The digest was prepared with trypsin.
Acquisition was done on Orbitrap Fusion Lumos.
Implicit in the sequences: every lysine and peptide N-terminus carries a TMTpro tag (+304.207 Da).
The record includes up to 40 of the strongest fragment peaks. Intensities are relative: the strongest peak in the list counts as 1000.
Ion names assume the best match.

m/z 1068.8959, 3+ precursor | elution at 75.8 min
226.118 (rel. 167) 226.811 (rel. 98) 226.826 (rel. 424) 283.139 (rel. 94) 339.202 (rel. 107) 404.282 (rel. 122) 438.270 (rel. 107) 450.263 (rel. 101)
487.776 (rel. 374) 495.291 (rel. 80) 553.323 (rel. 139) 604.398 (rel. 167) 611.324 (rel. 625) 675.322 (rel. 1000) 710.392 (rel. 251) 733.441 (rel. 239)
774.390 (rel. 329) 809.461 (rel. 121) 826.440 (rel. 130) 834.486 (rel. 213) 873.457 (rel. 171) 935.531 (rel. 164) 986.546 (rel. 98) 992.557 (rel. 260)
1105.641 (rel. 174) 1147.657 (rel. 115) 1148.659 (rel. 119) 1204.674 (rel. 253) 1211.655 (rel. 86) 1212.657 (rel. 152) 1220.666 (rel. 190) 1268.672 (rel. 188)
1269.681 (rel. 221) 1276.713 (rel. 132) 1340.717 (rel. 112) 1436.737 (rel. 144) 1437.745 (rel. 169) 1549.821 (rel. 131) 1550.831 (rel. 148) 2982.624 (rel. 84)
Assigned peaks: 675.322 (y6); 774.390 (y7); 873.457 (y8); 986.546 (y9); 1211.655 (y11); 1268.672 (y12); 404.282 (b1); 604.398 (b3); 733.441 (b4); 834.486 (b5); 935.531 (b6); 992.557 (b7); 1105.641 (b8); 1220.666 (b9); 1436.737 (b11); 1549.821 (b12); 611.324 (y6-CH4SO); 710.392 (y7-CH4SO); 809.461 (y8-CH4SO); 1147.657 (y11-CH4SO); 1204.674 (y12-CH4SO); 226.118 (PQ internal); 283.139 (GPQ internal); 339.202 (PQL internal); 438.270 (PQLV internal); 1148.659 (y11-CH4SO 13C); 1269.681 (y12 13C); 1437.745 (b11 13C); 1550.831 (b12 13C)
First choice: VTVETTGIDSEITSQAGPQLVVPAM[+15.9949]NAR (0.99)
PTMs: oxidation on M25 | Calculated monoisotopic mass: 3203.6668 Da | Precursor mass error: -0.3 ppm | Share of listed intensity explained: 77% | Backbone bonds with an ion: 16 of 27 | Precursor neutral mass: 3203.666 Da | Residues whose order the peaks leave open: T2-V3, S10-E11, T13-A16, P18-Q19, P23-R28